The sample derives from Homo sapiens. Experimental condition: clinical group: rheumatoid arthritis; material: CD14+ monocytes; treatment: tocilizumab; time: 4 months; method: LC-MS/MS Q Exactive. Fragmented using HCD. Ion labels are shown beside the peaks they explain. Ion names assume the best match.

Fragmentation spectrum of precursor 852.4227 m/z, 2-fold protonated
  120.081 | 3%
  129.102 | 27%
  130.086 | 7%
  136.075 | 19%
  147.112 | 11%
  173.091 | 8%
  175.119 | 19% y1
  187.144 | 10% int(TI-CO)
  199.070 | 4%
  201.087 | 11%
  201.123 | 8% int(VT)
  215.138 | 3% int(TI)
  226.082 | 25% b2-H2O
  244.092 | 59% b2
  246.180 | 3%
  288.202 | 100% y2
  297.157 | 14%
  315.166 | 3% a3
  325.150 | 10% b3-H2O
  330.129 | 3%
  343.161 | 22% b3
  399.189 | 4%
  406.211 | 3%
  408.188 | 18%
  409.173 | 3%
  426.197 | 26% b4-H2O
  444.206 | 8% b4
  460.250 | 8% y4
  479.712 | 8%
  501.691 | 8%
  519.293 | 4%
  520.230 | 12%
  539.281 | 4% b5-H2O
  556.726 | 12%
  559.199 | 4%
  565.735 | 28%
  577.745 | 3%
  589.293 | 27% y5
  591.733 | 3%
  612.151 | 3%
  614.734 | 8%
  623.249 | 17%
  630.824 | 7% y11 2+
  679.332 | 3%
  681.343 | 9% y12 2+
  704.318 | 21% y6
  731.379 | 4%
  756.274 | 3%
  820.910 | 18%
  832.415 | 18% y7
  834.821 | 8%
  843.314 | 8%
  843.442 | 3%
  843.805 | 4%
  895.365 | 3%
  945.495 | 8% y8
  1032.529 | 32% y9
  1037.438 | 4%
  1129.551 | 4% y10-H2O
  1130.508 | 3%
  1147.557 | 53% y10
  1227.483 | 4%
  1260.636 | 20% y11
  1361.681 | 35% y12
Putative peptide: ENVTIDSIKDEGDLR
Chance of being right: 0.99
Alternative assignments: -
Mods: none
Molecular formula: C70H118N20O29
Monoisotopic mass: 1702.8374 Da
Matched intensity: 63%
Bonds covered: 12 of 14
Order taken from the database: E1-N2, G12-D13